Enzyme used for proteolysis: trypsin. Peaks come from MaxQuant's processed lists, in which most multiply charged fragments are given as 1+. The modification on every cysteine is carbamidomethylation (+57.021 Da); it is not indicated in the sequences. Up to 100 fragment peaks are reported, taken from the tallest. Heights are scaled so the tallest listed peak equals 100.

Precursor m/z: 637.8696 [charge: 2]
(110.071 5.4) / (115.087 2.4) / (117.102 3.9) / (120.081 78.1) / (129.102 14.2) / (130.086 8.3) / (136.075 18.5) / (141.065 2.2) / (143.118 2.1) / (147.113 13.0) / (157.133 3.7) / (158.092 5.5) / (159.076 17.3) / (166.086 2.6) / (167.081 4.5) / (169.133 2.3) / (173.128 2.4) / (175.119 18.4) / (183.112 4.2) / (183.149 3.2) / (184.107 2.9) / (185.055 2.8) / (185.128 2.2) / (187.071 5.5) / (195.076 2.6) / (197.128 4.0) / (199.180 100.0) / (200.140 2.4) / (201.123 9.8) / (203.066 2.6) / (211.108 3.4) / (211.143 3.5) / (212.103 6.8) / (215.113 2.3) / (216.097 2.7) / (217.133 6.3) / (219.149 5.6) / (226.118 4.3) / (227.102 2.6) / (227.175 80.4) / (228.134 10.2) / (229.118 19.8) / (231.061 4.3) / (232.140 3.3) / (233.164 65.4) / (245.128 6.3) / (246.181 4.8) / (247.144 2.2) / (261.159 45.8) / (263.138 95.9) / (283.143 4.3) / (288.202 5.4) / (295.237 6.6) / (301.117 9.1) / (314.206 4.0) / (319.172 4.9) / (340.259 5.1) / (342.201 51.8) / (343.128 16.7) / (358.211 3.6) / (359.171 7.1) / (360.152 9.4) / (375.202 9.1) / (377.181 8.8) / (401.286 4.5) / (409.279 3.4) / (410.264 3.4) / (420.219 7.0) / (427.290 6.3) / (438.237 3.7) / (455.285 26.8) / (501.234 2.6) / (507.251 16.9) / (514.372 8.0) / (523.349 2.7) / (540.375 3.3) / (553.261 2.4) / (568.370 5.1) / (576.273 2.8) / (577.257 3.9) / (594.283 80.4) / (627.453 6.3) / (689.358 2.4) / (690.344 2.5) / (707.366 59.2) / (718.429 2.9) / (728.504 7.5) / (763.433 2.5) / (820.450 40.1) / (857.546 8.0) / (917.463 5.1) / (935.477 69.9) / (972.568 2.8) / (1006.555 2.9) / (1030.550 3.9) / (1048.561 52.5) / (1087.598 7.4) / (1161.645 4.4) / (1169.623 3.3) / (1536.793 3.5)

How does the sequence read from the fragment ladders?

The precursor, m/z 637.8696 with charge state 2+, has neutral mass 1273.725 Da.

y series | from C-terminus | start H2O + H+ (19.018):
y1 175.119: +156.101 = R
y2 232.140: +57.021 = G
y3 319.172: +87.032 = S
y4 420.219: +101.047 = T
y5 507.251: +87.032 = S
y6 594.283: +87.032 = S
y7 707.366: +113.083 = L/I
y8 820.450: +113.084 = L/I
y9 935.477: +115.027 = D
y10 1048.561: +113.084 = L/I
y11 1161.645: +113.084 = L/I
Taking the last y ion from MH+ leaves 113.09 = L/I

Series: b; read from: N-terminus; start: a proton (1.007):
b2 227.175: +226.168 = a gap consistent with L/I + L/I
b3 340.259: +113.084 = L/I
b4 455.285: +115.026 = D
b5 568.370: +113.085 = L/I

This spectrum was matched to LLIDLISSTSGR, which has a computed mass of 1273.724 Da. Telling L from I takes more than these masses.

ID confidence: near certain, 99%
Annotated peaks:
y1-NH3: 158.092
internal IS-CO: 173.128
y1: 175.119
internal IS-H2O: 183.112
a2: 199.180
internal IS: 201.123
y2-NH3: 215.113
b2: 227.175
internal ID: 229.118
y2: 232.140
internal LIS: 314.206
y3: 319.172
b3: 340.259
internal LID: 342.201
y4: 420.219
a4: 427.290
b4: 455.285
y5: 507.251
a5: 540.375
b5: 568.370
y6-H2O: 576.273
y6-NH3: 577.257
y6: 594.283
y7-H2O: 689.358
y7-NH3: 690.344
y7: 707.366
y8: 820.450
y9-H2O: 917.463
y9: 935.477
y10-H2O: 1030.550
y10: 1048.561
y11: 1161.645